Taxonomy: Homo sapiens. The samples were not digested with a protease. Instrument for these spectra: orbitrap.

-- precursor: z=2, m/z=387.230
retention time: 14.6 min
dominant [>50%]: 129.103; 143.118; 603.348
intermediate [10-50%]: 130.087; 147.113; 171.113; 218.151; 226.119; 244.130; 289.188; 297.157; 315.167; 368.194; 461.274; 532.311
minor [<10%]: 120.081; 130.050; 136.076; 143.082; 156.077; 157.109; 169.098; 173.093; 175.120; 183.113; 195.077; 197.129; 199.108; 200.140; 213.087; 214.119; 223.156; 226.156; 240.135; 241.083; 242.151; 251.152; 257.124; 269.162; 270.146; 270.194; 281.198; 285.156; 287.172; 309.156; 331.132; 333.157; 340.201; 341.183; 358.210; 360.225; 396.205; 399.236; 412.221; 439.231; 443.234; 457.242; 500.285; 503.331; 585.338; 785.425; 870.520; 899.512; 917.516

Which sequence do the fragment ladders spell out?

The precursor, m/z 387.230 with charge state 2+, has neutral mass 772.445 Da.

y-ion series, C-terminus onward, starting at 19.018 (water plus a proton):
y1 147.113: +128.095 = K
y2 218.151: +71.038 = A
y3 289.188: +71.037 = A
y4 360.225: +71.037 = A
y5 461.274: +101.049 = T
y6 532.311: +71.037 = A
y7 603.348: +71.037 = A
The last y ion falls 170.10 short of MH+, which corresponds to a gap that fits A + V, or G + L/I (order open)

The b ladder begins at 1.007 (a proton) and is read from the N-terminus:
b2 171.113: +170.106 = a gap that fits A + V, or G + L/I (order open)
b3 242.151: +71.038 = A

What the steps support is (170.106 Da)AATAAAK; they leave the rest open.

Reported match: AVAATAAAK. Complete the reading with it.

AV weighs 170.106, for the gap of 170.106.
Calculated mass 772.444 Da; observed 772.445 Da.

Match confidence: confident, 99%
Explained peaks: y1 +K = 147.113; y2 +A = 218.151; y3 +A = 289.188; y4 +A = 360.225; y5 +T = 461.274; y6 +A = 532.311; y7 +A = 603.348; b2 +AV = 171.113; b3 +A = 242.151; y1-H2O = 129.103; y1-NH3 = 130.087; y2-H2O = 200.140; y7-H2O = 585.338; a2 = 143.118; int. AA = 143.082; int. AT = 173.093; int. AAA = 214.119; int. AAT-H2O = 226.119; int. AAT = 244.130; int. AATA = 315.167